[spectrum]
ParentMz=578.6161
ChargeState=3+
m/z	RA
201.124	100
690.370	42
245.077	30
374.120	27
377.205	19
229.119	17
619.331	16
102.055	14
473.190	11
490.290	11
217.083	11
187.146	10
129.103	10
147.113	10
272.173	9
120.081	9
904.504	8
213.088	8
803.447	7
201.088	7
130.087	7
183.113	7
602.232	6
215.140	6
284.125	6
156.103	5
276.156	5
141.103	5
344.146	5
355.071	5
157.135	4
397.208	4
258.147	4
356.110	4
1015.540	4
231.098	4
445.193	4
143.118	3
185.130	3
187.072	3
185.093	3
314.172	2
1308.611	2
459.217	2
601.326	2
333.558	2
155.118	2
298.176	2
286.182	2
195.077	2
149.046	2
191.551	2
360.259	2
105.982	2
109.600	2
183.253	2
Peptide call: DIDEEVETLAELTEK
Conf.: secure
Modifications: none
Elemental formula: C73H120N16O32
Precursor error: +0.6 ppm
Source protein: Trigger factor (tig, P80698)
Location: 257-271
Species: Bacillus subtilis
Observed mass: 1732.826 Da
Order not shown by the fragments: D1-I2, V6-E7
Ions assigned: a2 at 201.124 | y6 at 690.370 | int DE at 245.077 | int DEE at 374.120 | y3 at 377.205 | b2 at 229.119 | y5 at 619.331 | imm E at 102.055 | b4 at 473.190 | y4 at 490.290 | int DE-CO at 217.083 | int TL-CO at 187.146 | y1-H2O at 129.103 | y1 at 147.113 | y8 at 904.504 | int ET-H2O at 213.088 | y7 at 803.447 | int AE at 201.088 | y1-NH3 at 130.087 | b5 at 602.232 | int TL at 215.140 | y2 at 276.156 | b3 at 344.146 | int LA-CO at 157.135 | y2-H2O at 258.147 | int DEE-H2O at 356.110 | y9-H2O at 1015.540 | int ET at 231.098 | a4 at 445.193 | int LA at 185.130 | int LAE at 314.172 | y5-H2O at 601.326

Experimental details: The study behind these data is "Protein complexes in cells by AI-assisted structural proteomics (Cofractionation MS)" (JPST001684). The analysed material came from Bacillus subtilis subsp. subtilis str. 168. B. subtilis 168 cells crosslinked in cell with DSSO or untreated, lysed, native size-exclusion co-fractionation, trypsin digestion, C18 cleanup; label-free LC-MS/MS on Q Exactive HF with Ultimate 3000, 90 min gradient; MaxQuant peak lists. Recorded for this sample: strain: 168. Enzymatic digestion was performed using trypsin.